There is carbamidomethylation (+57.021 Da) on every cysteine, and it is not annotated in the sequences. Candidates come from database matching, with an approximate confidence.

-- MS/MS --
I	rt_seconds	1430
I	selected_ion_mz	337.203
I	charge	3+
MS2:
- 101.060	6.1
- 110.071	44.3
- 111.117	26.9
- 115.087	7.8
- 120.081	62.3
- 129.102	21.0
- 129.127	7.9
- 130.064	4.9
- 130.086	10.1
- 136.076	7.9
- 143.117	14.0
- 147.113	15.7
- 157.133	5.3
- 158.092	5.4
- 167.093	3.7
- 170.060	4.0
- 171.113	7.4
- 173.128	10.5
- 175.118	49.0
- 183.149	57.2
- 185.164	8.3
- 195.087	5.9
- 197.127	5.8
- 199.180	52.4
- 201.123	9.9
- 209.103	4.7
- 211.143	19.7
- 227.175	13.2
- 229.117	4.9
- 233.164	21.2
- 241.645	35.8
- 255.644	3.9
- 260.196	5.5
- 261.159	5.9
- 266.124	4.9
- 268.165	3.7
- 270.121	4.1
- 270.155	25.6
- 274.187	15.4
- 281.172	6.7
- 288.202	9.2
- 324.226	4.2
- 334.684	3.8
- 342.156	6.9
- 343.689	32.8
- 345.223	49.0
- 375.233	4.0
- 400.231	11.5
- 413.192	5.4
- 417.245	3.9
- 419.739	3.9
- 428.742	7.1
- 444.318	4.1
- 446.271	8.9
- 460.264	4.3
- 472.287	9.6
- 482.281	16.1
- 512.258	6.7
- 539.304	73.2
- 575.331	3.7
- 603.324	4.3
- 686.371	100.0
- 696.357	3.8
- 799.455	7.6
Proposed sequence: PLIFGHAVR
P(correct): 0.50
Also possible: PIIFGHAVR (0.50)
Ion assignments for the first candidate: Imm-H 110.07 | Imm-F 120.08 | AV-CO internal 143.12 | y1-NH3 158.09 | GH-CO internal 167.09 | AV internal 171.11 | y1 175.12 | a2 183.15 | GH internal 195.09 | LI-CO internal 199.18 | HA internal 209.10 | b2 211.14 | LI internal 227.18 | IF-CO internal 233.16 | y4²⁺ 241.65 | IF internal 261.16 | GHA internal 266.12 | y5²⁺ 270.16 | y2 274.19 | b3 324.23 | FGH internal 342.16 | y6²⁺ 343.69 | y3 345.22 | y7²⁺ 400.23 | FGHA internal 413.19 | y4 482.28 | y5 539.30 | y6 686.37 | y7 799.46

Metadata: Experimental condition: organism: Homo sapiens; material: ancient dental calculus; protein fraction: insoluble (GuHCl). enzyme=trypsin.